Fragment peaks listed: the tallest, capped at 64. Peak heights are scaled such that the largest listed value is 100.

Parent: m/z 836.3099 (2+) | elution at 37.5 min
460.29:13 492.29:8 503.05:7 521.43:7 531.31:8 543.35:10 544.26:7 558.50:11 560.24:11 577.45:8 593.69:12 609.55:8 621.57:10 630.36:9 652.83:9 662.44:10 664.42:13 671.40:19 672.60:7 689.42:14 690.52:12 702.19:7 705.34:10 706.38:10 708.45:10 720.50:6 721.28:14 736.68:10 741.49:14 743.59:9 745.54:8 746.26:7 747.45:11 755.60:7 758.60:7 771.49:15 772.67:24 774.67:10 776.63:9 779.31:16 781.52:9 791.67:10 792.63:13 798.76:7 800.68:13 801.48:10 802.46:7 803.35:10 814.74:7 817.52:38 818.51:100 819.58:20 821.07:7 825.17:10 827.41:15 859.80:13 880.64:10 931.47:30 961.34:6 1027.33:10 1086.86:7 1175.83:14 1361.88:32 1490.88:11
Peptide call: EVGADSADGEDEGEEY
How sure: fair
Ion assignments:
- 630.36: b(7)
- 741.49: y(6)
- 745.54: b(8)
- 827.41: precursor-H2O 2+
- 931.47: b(10)
- 1175.83: b(12)
- 1361.88: b(14)
- 1490.88: b(15)

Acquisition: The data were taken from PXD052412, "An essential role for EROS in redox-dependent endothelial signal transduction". Sample organism: Homo sapiens. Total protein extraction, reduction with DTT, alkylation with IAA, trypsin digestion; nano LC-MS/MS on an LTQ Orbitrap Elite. For digestion, trypsin was used. Instrument used: LTQ Orbitrap Elite. Fragmentation used: CID. Fragment m/z values are accurate only to about 0.5.